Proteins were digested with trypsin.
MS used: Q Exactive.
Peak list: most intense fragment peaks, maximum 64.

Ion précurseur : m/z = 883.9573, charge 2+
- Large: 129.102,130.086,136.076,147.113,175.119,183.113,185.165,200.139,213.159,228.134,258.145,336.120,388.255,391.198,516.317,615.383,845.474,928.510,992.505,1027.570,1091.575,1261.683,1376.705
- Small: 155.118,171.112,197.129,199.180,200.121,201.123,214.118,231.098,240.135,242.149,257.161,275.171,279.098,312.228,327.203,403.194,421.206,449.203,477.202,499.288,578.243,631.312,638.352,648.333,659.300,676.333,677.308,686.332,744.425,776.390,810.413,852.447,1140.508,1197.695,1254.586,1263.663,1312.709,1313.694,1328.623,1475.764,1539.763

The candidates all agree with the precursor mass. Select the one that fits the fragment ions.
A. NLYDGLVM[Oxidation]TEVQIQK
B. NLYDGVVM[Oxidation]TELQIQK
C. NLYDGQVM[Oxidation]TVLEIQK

NLYDGLVM[Oxidation]TEVQIQK, option A. In terms of matched b and y ions, the counts are 15 for A, 9 for B and 8 for C.

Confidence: very high, 99%
Fragment ions:
147.113	y(1)
275.171	y(2)
388.255	y(3)
516.317	y(4)
615.383	y(5)
744.425	y(6)
845.474	y(7)
992.505	y(8)
1091.575	y(9)
1261.683	y(11)
1376.705	y(12)
1539.763	y(13)
228.134	b(2)
391.198	b(3)
676.333	b(6)
129.102	y(1)-H2O
130.086	y(1)-NH3
257.161	y(2)-H2O
258.145	y(2)-NH3
499.288	y(4)-NH3
928.510	y(8)-CH4SO
1312.709	y(12)-CH4SO
1475.764	y(13)-CH4SO
659.300	b(6)-NH3
200.139	a(2)
648.333	a(6)
171.112	int(GL)
185.165	int(LV-CO)
213.159	int(LV)
231.098	int(TE)
242.149	int(QI)
279.098	int(YD)
336.120	int(YDG)
449.203	int(LYDG)
477.202	int(VM[Oxidation]TE)
136.076	Y immonium